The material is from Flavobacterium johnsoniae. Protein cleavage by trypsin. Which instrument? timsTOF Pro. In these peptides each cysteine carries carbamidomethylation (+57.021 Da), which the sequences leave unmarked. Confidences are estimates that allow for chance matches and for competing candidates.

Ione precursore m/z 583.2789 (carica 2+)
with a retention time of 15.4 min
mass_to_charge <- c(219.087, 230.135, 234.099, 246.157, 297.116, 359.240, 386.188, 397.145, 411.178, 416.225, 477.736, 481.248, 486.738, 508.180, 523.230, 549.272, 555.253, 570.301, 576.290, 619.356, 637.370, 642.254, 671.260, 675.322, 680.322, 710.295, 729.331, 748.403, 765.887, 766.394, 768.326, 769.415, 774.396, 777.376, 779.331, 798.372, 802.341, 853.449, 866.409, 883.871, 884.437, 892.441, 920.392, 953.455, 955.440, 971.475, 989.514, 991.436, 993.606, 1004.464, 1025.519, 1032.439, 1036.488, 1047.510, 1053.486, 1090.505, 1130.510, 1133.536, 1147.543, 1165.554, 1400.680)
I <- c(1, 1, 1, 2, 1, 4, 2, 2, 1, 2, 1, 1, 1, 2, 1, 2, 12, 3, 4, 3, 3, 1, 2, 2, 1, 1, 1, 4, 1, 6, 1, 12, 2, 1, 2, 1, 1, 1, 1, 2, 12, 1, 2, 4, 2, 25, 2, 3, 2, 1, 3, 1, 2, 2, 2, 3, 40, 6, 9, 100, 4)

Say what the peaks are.
246.157 = y2, 359.240 = y3, 769.415 = y6, 884.437 = y7, 971.475 = y8, 397.145 = b4, 920.392 = b8, 991.436 = b9, 953.455 = y8-H2O, 1090.505 = y9-H2O, 1165.554 = p, 411.178 = WSH internal

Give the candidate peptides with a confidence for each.
GHSDWSHIAR - high, 99%